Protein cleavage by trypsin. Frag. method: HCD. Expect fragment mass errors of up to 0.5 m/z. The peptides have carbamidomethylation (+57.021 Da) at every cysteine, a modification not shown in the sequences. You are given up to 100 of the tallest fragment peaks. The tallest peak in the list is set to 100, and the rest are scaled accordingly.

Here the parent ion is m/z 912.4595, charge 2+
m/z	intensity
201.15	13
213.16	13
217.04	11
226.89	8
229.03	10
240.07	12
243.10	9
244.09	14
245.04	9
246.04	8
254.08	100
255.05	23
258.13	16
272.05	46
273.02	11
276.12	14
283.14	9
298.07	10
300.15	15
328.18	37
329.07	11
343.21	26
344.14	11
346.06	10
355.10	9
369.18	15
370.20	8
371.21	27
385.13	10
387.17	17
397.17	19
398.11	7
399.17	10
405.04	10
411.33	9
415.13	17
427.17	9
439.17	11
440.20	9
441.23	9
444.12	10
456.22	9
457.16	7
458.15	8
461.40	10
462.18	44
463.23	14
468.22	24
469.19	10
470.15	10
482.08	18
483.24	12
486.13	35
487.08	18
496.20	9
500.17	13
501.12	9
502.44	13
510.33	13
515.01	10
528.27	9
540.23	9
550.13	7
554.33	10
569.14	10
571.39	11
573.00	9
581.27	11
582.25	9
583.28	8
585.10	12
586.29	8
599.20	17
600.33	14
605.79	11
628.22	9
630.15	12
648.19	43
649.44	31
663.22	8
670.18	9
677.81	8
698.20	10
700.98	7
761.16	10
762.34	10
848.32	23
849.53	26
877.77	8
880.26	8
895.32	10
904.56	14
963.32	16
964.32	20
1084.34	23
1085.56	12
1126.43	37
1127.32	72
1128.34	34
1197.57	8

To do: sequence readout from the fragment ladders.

The precursor ion (m/z 912.4595, charge 2+) has a neutral mass of 1822.904 Da.

y ladder (C-terminus first), start = water + proton (19.018):
y2 276.12: +257.10 = a gap, perhaps A + W, or C(+57.02) + P, or E + K/Q, or R + T
y3 405.04: +128.92 = E
y4 462.18: +57.14 = G
y5 648.19: +186.01 = W
y6 761.16: +112.97 = L/I
y7 848.32: +87.16 = S
y8 963.32: +115.00 = D
y9 1126.43: +163.11 = Y
Subtracting the last y ion from MH+: 697.48 = an unassigned stretch

b ions: N-terminus first, starting mass one proton (1.007):
b ion 272.05: +271.04 = a gap, perhaps D + R
b ion 371.21: +99.16 = V
b ion 486.13: +114.92 = D
b ion 599.20: +113.07 = L/I
b ion 698.20: +99.00 = V

Sequence with mass gaps: [gap 271.04]VDLVYDSLWGE[gap 257.10]. L = Leu or Ile.

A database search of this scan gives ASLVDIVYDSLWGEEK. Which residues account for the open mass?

ASL weighs 271.153, for the gap of 271.04.
EK weighs 257.138, for the gap of 257.10.
The peptide's calculated mass is 1822.899 Da.

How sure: 99%
Identified fragments:
244.09,a3
254.08,b3-H2O
272.05,b3
276.12,y2
343.21,a4
371.21,b4
405.04,y3
444.12,y4-H2O
458.15,a5
462.18,y4
463.23,y4 isotope
468.22,b5-H2O
469.19,b5-H2O isotope
486.13,b5
581.27,b6-H2O
599.20,b6
630.15,y5-H2O
648.19,y5
698.20,b7
761.16,y6
848.32,y7
963.32,y8
1126.43,y9